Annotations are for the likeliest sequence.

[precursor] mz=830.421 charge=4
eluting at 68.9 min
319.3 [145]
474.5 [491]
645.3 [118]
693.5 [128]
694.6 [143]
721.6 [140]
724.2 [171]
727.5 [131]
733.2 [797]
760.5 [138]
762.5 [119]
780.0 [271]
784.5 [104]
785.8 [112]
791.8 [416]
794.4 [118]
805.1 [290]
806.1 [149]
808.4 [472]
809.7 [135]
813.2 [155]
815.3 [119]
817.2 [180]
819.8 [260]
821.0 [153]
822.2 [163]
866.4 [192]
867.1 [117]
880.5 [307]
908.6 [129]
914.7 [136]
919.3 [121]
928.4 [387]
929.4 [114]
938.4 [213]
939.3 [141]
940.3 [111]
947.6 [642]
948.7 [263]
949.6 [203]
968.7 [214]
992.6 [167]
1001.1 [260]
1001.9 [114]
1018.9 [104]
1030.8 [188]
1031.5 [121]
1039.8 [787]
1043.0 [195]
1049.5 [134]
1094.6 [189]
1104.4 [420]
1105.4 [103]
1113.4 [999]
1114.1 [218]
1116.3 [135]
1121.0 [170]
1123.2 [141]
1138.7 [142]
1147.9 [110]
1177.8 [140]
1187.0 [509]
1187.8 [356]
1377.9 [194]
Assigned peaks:
mz,ion
1113.4,b21 2+
733.2,b14 2+
1039.8,b20 2+
947.6,y9
1187.0,b22 2+
474.5,y9 2+
928.4,y17 2+
948.7,y9 M+1
1377.9,b26 2+
866.4,b17 2+
1094.6,y10
817.2,b16 2+
1121.0,y21 2+
319.3,y3
694.6,y6
1177.8,b22-H2O 2+
794.4,y14 2+
Sequences that fit:
1. LGRDPPTQLTANTVPAVC(+57.02)DAFFPGVEFVGSR [probable, 90%]
Modifications: carbamidomethylation on C18
Elemental formula: C148H228N40O45S
Intensity explained: 43%
Backbone bonds with an ion: 10 of 30
Neutral mass: 3317.655 Da
Order not shown by the fragments: L1-T10, A11-V14, P15-A16, C18-A20, P23-V25, F27-V28, G29-R31

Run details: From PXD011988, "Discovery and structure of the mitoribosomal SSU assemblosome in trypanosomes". Sample: Trypanosoma brucei brucei TREU927. Recorded for this sample: strain: TREU927; material: affinity-purified mitoribosomal small subunit assembly intermediate. Cleavage enzyme: trypsin. MS/MS acquired on LTQ Orbitrap Elite. MS2 resolution: low (0.5 m/z tolerance).